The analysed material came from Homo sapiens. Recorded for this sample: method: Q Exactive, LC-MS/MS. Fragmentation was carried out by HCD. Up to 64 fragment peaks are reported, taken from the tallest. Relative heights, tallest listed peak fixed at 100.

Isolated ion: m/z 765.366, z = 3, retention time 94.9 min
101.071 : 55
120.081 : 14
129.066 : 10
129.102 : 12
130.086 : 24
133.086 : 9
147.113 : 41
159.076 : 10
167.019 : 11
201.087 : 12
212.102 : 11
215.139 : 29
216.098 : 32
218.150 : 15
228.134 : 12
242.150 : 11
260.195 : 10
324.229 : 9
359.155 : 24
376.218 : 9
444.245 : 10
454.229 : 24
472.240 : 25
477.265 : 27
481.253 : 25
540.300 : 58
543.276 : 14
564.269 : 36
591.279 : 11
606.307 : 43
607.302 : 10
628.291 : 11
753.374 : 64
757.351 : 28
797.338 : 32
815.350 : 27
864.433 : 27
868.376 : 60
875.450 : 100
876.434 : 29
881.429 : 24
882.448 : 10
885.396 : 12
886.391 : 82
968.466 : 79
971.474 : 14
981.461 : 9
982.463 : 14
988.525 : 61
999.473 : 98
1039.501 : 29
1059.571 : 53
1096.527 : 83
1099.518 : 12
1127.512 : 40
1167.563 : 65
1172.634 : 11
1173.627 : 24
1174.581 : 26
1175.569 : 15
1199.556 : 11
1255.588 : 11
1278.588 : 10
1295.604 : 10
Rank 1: ELDDRADALQAGASQFETSAAK (confidence 99%)
Chemical formula: C95H152N28O38; Calculated monoisotopic mass: 2293.0822 Da; Cleavages seen: 14 of 21; Precursor neutral mass: 2293.076 Da; Order taken from the database: E1-D7, S19-A20
Fragment annotation: y(1) +K 147.113; y(2) +A 218.150; y(4) +SA 376.218; y(5) +T 477.265; y(6) +E 606.307; y(7) +F 753.374; y(8) +Q 881.429; y(9) +S 968.466; y(10) +A 1039.501; y(11) +G 1096.527; y(12) +A 1167.563; y(13) +Q 1295.604; b(7) 815.350; b(8) +A 886.391; b(9) +L 999.473; b(10)²⁺ +Q 564.269; b(12) +AG 1255.588; b(12)²⁺ 628.291; y(1)-H2O 129.102; y(1)-NH3 130.086; y(13)-NH3 1278.588; b(7)-H2O 797.338; b(8)-H2O 868.376; b(9)-H2O 981.461; b(11)-NH3²⁺ 591.279; a(2) 215.139; a(9) 971.474; internal AG 129.066; internal AS 159.076; internal SQ 216.098; internal LQ 242.150; imm(Q) 101.071; imm(F) 120.081